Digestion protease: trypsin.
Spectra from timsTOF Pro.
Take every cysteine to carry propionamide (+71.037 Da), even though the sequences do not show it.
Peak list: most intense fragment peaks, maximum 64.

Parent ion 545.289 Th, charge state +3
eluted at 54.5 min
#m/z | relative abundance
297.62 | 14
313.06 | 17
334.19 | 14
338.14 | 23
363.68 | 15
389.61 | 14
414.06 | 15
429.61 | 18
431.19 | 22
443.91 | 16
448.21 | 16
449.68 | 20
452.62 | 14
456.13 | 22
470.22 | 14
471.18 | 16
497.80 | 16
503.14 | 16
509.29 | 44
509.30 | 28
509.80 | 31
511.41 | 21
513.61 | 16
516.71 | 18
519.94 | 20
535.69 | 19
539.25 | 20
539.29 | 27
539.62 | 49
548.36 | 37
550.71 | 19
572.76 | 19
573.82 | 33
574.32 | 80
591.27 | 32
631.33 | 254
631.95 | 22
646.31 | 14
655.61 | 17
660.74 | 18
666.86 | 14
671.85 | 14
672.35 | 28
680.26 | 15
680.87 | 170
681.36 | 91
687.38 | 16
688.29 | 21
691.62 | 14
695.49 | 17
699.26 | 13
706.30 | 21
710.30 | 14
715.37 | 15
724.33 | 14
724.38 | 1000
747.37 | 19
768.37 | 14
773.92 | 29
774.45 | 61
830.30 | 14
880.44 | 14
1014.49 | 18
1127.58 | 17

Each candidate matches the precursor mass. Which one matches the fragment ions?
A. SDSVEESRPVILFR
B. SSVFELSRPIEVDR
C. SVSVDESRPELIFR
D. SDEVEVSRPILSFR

Candidate C.

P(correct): 0.99
Matched peaks:
y4	548.36
y6	774.45
y8++	509.29
y9++	573.82
y10++	631.33
y11++	680.87
y12++	724.38
y13++	773.92
y11-NH3++	672.35
y12-H2O++	715.37
precursor-H2O+++	539.29
precursor-NH3+++	539.62